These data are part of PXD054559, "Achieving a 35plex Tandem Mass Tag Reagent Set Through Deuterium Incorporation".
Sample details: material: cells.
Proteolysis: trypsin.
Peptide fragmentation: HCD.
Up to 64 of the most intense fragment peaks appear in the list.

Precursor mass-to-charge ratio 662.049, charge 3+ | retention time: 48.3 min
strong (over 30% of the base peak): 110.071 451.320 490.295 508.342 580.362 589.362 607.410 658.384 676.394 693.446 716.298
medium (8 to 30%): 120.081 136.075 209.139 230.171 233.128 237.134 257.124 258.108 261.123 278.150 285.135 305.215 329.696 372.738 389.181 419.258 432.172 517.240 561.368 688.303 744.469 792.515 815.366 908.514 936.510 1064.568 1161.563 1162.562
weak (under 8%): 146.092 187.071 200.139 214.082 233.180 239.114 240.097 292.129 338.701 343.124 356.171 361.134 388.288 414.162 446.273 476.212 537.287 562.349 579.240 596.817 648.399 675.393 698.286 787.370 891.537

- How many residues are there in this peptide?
  12 residues in total.

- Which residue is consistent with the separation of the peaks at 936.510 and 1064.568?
  Gap 128.058: glutamine (Q), residue mass 128.059.

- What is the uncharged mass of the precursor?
  The value is 1983.125 Da, the product of (m/z − 1.00728) and 3.

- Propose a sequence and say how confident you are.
  [TMTpro]-NAVSPYQQVIEK[TMTpro]
Reliability: near certain

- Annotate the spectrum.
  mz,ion
676.39,b4
589.36,b3
693.45,y3
580.36,y2
451.32,y1
490.30,b2
658.38,b4-H2O
389.18,int(PYQ)
936.51,b6
233.13,int(PY-CO)
792.52,y4
261.12,int(PY)
1064.57,b7
419.26,b1
257.12,int(QQ)
305.22,intact tag
561.37,a3
136.08,Y immonium
908.51,a6
517.24,int(PYQQ)
562.35,y2-H2O
648.40,a4
476.21,int(SPYQ)
292.13,int(YQ)

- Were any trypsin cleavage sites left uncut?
  Zero.